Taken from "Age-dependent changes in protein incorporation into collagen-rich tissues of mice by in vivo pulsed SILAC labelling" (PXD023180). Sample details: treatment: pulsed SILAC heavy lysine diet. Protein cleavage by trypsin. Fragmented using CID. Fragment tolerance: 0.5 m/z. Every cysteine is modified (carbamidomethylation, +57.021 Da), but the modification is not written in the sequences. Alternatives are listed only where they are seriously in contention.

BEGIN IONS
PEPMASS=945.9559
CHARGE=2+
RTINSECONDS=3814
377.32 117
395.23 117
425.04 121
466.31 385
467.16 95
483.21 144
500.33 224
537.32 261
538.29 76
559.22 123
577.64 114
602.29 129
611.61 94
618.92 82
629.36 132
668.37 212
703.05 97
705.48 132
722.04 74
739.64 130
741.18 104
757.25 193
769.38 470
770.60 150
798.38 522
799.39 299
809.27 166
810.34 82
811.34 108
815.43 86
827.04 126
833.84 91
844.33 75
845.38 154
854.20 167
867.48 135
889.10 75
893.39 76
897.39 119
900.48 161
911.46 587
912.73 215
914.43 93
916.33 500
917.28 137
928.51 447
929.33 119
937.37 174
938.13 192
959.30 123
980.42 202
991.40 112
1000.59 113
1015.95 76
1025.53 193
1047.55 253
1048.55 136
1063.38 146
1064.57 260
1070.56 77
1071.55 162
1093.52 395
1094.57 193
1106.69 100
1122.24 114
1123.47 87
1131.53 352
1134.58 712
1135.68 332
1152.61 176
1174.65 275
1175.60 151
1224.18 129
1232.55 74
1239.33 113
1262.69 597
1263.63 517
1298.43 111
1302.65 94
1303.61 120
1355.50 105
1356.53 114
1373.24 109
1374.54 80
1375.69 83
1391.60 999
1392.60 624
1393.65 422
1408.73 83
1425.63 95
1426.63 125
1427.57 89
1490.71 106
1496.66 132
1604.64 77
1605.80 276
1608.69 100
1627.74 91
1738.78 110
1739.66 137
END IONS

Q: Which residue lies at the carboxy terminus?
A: K, lysine.

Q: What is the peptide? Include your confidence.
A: NATNVEQAFM[Oxidation]TMAAEIK[Label:13C(6)], probability 99%

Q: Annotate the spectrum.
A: 395.23 = y3; 466.31 = y4; 467.16 = y4 M+1; 483.21 = b5-NH3; 500.33 = b5; 537.32 = y5; 538.29 = y5 M+1; 629.36 = b6; 668.37 = y6; 757.25 = b7; 769.38 = y7; 811.34 = b8-NH3; 844.33 = y15-H2O++; 889.10 = y16++; 916.33 = y8; 917.28 = y8 M+1; 1063.38 = y9; 1134.58 = y10; 1135.68 = y10 M+1; 1262.69 = y11; 1263.63 = y11 M+1; 1391.60 = y12; 1392.60 = y12 M+1; 1425.63 = b13; 1490.71 = y13; 1496.66 = b14; 1604.64 = y14; 1608.69 = b15-NH3; 1738.78 = b16; 1739.66 = b16 M+1